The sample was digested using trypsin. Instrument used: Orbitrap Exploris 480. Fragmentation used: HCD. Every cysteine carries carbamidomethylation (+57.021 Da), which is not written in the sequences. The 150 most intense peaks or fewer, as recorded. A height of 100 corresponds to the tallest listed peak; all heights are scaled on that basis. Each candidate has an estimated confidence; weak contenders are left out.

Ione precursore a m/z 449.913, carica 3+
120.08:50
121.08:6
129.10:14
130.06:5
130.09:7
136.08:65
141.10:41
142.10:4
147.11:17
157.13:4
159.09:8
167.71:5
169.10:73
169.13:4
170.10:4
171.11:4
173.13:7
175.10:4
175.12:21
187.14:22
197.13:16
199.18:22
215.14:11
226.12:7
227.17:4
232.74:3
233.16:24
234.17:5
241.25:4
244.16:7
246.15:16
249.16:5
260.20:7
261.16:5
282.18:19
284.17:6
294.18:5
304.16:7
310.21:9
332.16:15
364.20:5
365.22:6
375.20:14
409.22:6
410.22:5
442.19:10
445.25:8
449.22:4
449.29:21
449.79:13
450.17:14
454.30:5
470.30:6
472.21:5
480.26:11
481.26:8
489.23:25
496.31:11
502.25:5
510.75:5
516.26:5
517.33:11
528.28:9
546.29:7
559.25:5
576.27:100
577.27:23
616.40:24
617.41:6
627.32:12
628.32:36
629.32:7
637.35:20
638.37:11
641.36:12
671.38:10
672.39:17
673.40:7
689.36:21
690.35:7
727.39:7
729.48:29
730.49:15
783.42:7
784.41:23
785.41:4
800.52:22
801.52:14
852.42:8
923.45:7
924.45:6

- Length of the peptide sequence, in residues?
  It has 12 residues.

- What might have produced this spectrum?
  LTLPAYLSNEAR (prob. 0.99)

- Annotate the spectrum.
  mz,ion
136.08,immonium Y
175.12,y1
187.14,a2
197.13,b2-H2O
215.14,b2
246.15,y2
282.18,int LPA
310.21,b3-H2O
332.16,int PAY
375.20,y3
445.25,int LPAY
472.21,y4-NH3
489.23,y4
496.31,b5
502.25,y9-NH3++
510.75,y9++
559.25,y5-NH3
576.27,y5
577.27,y5 M+1
641.36,b6-H2O
689.36,y6
852.42,y7
923.45,y8

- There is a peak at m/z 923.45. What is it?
  The ion y8 gives the peak at m/z 923.45; it corresponds to the last 8 residues (AYLSNEAR), charge 1+.

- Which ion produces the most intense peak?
  The ion at m/z 576.27 is y5, corresponding to the last 5 residues (SNEAR), charge 1+.